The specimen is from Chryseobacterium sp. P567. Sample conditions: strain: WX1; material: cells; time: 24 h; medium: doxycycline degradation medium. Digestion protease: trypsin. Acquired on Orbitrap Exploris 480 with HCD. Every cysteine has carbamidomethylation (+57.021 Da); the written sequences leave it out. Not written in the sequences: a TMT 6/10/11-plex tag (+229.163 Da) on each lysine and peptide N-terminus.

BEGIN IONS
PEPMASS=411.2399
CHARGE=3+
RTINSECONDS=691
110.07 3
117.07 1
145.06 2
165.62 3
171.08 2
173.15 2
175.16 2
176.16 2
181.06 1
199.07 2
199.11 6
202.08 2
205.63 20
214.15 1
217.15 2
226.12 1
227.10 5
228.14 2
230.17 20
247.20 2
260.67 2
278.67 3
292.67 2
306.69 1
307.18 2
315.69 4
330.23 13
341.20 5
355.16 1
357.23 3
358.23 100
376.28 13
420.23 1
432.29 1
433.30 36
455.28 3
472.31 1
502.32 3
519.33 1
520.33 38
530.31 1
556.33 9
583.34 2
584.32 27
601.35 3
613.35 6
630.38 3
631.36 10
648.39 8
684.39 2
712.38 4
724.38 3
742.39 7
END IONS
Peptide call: QPEQSGK
Est. probability: 99%
Calculated monoisotopic mass: 1230.6974 Da
Error: +0.4 ppm
Explained intensity: 78%
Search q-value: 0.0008
Source protein: ATP synthase subunit c (atpE, A0A1Z3W0Z4)
Annotation: int(SG-CO) at 117.07; int(SG) at 145.06; int(PE-CO) at 199.11; y2++ at 217.15; int(PE) at 227.10; cleaved tag at 230.17; y3++ at 260.67; y4-H2O++ at 315.69; a1+ at 330.23; int(PEQ) at 355.16; b1+ at 358.23; y1+ at 376.28; y2+ at 433.30; b2+ at 455.28; y3-H2O+ at 502.32; y3+ at 520.33; a3+ at 556.33; b3+ at 584.32; y4-H2O+ at 630.38; y4-NH3+ at 631.36; y4+ at 648.39; a4+ at 684.39; b4+ at 712.38